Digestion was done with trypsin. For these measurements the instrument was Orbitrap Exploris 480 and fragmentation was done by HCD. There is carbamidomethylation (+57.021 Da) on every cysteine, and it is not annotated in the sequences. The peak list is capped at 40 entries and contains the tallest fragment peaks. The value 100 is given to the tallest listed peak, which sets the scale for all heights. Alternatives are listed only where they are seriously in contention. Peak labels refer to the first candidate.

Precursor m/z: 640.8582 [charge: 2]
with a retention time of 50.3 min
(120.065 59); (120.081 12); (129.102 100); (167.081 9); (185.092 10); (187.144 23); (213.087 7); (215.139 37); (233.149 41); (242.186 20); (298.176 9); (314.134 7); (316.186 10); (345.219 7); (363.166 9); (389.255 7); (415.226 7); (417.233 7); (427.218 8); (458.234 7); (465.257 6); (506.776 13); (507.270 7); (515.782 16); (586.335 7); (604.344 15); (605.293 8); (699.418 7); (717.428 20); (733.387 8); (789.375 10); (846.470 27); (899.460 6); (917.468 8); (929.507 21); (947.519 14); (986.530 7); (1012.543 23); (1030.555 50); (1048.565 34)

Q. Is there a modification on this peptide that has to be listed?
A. None to report.

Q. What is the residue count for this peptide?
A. Number of residues: 11.

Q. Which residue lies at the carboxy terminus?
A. T = threonine.

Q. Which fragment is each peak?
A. 120.065 = y1 | 233.149 = y2 | 242.186 = b2 | 389.255 = b3 | 604.344 = b5 | 717.428 = b6 | 846.470 = b7 | 947.519 = b8 | 1048.565 = b9 | 215.139 = y2-H2O | 316.186 = y3-H2O | 417.233 = y4-H2O | 586.335 = b5-H2O | 699.418 = b6-H2O | 415.226 = b7-NH3++ | 929.507 = b8-H2O | 465.257 = b8-H2O++ | 1030.555 = b9-H2O | 515.782 = b9-H2O++ | 363.166 = int(FNT) | 120.081 = imm. F

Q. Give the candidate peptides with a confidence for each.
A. IKFNTLETTLT (very high, 99%)

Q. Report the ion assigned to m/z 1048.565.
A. m/z 1048.565 corresponds to b9, i.e. the first 9 residues (IKFNTLETT), charge 1+.